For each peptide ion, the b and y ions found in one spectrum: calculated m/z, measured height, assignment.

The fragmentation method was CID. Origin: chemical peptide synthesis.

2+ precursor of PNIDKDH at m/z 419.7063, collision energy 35
156.077/93 = y1
212.103/93 = b2
271.104/15 = y2
284.658/4 = b5++
325.187/30 = b3
342.172/4 = b6++
371.180/33 = y6++
399.199/48 = y3
440.214/37 = b4
514.226/70 = y4
568.309/11 = b5
627.310/100 = y5
683.336/48 = b6
741.353/37 = y6

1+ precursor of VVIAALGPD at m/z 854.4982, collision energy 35
288.119/2 = y3
383.265/3 = b4
401.203/6 = y4
454.302/23 = b5
472.240/7 = y5
543.277/6 = y6
567.386/47 = b6
624.408/100 = b7
656.361/6 = y7
721.461/5 = b8
755.430/2 = y8

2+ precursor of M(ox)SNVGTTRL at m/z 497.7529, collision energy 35
235.075/18 = b2
288.203/5 = y2
349.118/12 = b3
389.251/11 = y3
424.235/13 = y8++
432.206/34 = b8++
448.186/56 = b4
490.298/10 = y4
505.208/2 = b5
547.320/100 = y5
606.255/2 = b6
646.388/20 = y6
760.431/16 = y7
847.463/2 = y8
863.404/1 = b8

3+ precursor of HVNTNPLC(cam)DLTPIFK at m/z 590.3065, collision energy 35
237.135/2 = b2
252.663/2 = y4++
283.638/18 = b5++
294.181/7 = y2
332.164/73 = b6++
351.178/2 = b3
388.706/55 = b7++
407.265/1 = y3
417.242/2 = y7++
452.225/2 = b4
468.721/24 = b8++
497.257/48 = y8++
504.318/46 = y4
526.235/6 = b9++
553.799/4 = y9++
566.268/74 = b5
582.777/10 = b10++
602.326/31 = y10++
605.366/35 = y5
633.301/23 = b11++
659.347/2 = y11++
663.321/2 = b6
681.827/3 = b12++
718.450/14 = y6
738.369/4 = b13++
766.893/1 = y13++
776.405/23 = b7
811.903/8 = b14++
816.427/17 = y14++
833.477/36 = y7
936.436/2 = b8
993.507/100 = y8
1051.463/1 = b9

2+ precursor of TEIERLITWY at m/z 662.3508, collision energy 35
231.098/4 = b2
344.182/1 = b3
368.160/20 = y2
469.208/37 = y3
473.224/1 = b4
478.774/2 = b8++
547.306/3 = y8++
571.814/39 = b9++
582.292/5 = y4
629.325/4 = b5
695.376/2 = y5
742.409/10 = b6
851.477/3 = y6
855.493/100 = b7
956.541/42 = b8
980.520/5 = y7
1093.604/9 = y8
1142.620/11 = b9

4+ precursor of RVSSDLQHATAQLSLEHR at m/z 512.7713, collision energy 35
156.593/1 = y2++
175.119/4 = y1
185.440/2 = y4+++
277.656/6 = y4++
312.178/17 = y2
321.172/15 = y5++
329.680/2 = b6++
343.209/1 = b3
365.856/2 = b10+++
375.872/1 = y10+++
377.714/6 = y6++
389.535/1 = b11+++
393.709/1 = b7++
421.558/13 = y11+++
430.241/2 = b4
432.221/5 = b12+++
441.220/30 = y3
462.238/11 = b8++
464.244/3 = y12+++
469.916/5 = b13+++
477.262/15 = y8++
497.757/13 = b9++
498.927/17 = b14+++
501.939/23 = y13+++
527.786/4 = y9++
536.622/2 = b15+++
540.281/2 = y14+++
545.268/24 = b5
548.281/10 = b10++
554.305/34 = y4
563.304/12 = y10++
579.636/1 = b16+++
583.799/25 = b11++
625.322/5 = b17+++
631.834/23 = y11++
641.337/42 = y5
647.829/100 = b12++
658.352/6 = b6
695.863/6 = y12++
704.371/30 = b13++
747.887/13 = b14++
754.421/11 = y6
786.410/9 = b7
868.950/2 = b16++
896.950/2 = y16++
923.469/1 = b8
946.485/1 = y17++

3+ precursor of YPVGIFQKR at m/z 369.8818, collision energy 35
175.119/1 = y1
261.123/4 = b2
289.674/2 = y4++
303.214/1 = y2
346.216/1 = y5++
374.727/9 = y6++
424.261/52 = y7++
431.272/2 = y3
472.787/100 = y8++
578.341/3 = y4
748.446/2 = y6

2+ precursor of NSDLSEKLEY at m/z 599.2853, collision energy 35
182.081/10 = y1
202.082/5 = b2
311.124/4 = y2
317.109/5 = b3
424.208/2 = y3
430.193/8 = b4
444.227/3 = b8++
498.748/2 = y8++
508.748/37 = b9++
517.225/2 = b5
542.264/100 = y9++
552.303/4 = y4
646.268/2 = b6
681.345/5 = y5
768.377/17 = y6
774.363/4 = b7
881.461/5 = y7
887.447/20 = b8
996.488/7 = y8
1016.490/31 = b9

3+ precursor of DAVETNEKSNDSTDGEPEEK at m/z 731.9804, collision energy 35
276.155/3 = y2
286.140/11 = b3
415.182/6 = b4
452.698/3 = y8++
496.214/2 = y9++
502.251/30 = y4
516.230/3 = b5
544.746/2 = b10++
553.728/1 = y10++
602.260/14 = b11++
610.749/2 = y11++
630.273/2 = b6
631.293/4 = y5
645.776/9 = b12++
654.265/2 = y12++
688.315/22 = y6
696.300/8 = b13++
718.313/4 = y13++
753.813/11 = b14++
759.316/4 = b7
782.324/6 = b15++
803.342/25 = y7
839.856/17 = y15++
846.845/26 = b16++
887.411/2 = b8
890.379/44 = y16++
904.389/15 = y8
954.901/100 = y17++
959.893/2 = b18++
974.443/3 = b9
991.421/8 = y9
1004.435/24 = y18++
1024.414/5 = b19++
1088.485/2 = b10
1106.448/4 = y10
1203.512/4 = b11
1290.544/2 = b12

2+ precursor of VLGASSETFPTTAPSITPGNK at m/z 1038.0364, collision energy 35
415.230/22 = y4
516.278/25 = y5
629.362/1 = y6
644.325/4 = b7
716.394/1 = y7
745.373/4 = b8
813.446/64 = y8
867.931/3 = y17++
884.484/18 = y9
892.441/21 = b9
931.960/3 = y19++
985.531/5 = y10
988.502/2 = y20++
989.494/1 = b10
1086.579/4 = y11
1090.542/4 = b11
1183.632/100 = y12
1191.589/4 = b12
1262.626/21 = b13
1330.700/22 = y13
1359.679/1 = b14
1431.748/17 = y14
1559.795/24 = b16
1560.790/8 = y15
1647.822/3 = y16
1660.843/35 = b17
1734.854/2 = y17